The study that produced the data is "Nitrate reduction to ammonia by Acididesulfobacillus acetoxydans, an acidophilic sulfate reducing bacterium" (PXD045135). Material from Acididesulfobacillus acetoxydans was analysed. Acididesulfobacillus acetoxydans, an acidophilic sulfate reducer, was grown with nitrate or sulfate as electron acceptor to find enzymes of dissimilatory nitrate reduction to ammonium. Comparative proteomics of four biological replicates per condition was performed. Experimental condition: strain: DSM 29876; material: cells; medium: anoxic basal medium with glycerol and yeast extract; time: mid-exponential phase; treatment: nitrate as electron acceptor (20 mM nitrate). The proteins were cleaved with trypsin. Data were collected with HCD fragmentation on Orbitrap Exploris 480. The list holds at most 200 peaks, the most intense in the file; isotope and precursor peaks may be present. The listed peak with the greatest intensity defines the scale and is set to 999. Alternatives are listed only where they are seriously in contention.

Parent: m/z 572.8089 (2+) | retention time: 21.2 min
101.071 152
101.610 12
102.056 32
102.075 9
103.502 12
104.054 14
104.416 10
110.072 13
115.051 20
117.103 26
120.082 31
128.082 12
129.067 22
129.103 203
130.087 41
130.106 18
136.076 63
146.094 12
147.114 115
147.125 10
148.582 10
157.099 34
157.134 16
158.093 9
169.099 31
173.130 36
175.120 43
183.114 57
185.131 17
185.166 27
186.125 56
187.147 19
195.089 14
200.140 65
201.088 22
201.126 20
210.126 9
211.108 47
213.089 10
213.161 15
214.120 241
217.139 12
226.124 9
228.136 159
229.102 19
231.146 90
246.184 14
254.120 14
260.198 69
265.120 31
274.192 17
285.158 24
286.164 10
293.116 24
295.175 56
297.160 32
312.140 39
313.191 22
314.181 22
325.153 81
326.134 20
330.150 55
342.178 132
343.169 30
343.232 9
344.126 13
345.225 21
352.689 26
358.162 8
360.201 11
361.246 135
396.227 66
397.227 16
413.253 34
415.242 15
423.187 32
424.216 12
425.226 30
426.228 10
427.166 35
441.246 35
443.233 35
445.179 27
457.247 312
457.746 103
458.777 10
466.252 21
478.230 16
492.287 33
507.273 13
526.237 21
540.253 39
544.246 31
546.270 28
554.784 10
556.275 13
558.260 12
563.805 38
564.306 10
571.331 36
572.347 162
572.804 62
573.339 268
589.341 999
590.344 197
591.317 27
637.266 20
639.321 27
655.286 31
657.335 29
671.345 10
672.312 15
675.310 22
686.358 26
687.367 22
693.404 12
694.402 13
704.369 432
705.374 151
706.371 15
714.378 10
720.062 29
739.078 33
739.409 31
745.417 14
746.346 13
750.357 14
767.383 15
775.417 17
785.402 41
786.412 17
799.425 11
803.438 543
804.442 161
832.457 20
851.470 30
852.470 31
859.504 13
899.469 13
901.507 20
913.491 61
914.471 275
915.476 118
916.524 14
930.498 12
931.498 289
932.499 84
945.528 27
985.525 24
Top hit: GGVQVDPMTLK [firm, 99%]
PTMs: none | Theoretical neutral mass: 1143.5958 Da | Error: +6.5 ppm | Share of listed intensity explained: 70% | Bond coverage: 9 of 10 | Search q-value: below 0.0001 | Observed mass: 1143.603 Da | Stretches of unproven order: none
Matched peaks: 147.114: y1, 260.198: y2, 361.246: y3, 492.287: y4, 589.341: y5, 295.175: y5++, 704.369: y6, 352.689: y6++, 803.438: y7, 931.498: y8, 466.252: y8++, 115.051: b2, 214.120: b3, 342.178: b4, 441.246: b5, 556.275: b6, 129.103: y1-H2O, 130.087: y1-NH3, 343.232: y3-H2O, 686.358: y6-H2O, 913.491: y8-H2O, 914.471: y8-NH3, 457.247: y8-H2O++, 507.273: y9-NH3++, 325.153: b4-NH3, 186.125: a3, 413.253: a5, 563.805: p-H2O++, 572.804: p++, 157.099: int(GV), 200.140: int(VQ-CO), 213.089: int(DP), 228.136: int(VQ), 229.102: int(PM), 285.158: int(GVQ), 312.140: int(PMT-H2O), 330.150: int(PMT), 344.126: int(DPM), 443.233: int(PMTL), 445.179: int(DPMT), 101.071: immonium Q, 104.054: immonium M, 102.075: immonium Q 13C, 130.106: y1-H2O 13C, 286.164: int(GVQ) 13C, 457.746: y8-H2O++ 13C, 564.306: p-H2O++ 13C, 590.344: y5 13C, 687.367: y6-H2O 13C, 705.374: y6 13C, 804.442: y7 13C, 915.476: y8-NH3 13C, 932.499: y8 13C
Probable second peptide in the scan: LAELEDATEAEADANR [z=3] - 175.120: y1, 185.131: b2, 360.201: y3, 546.270: y5, 675.310: y6, 746.346: y7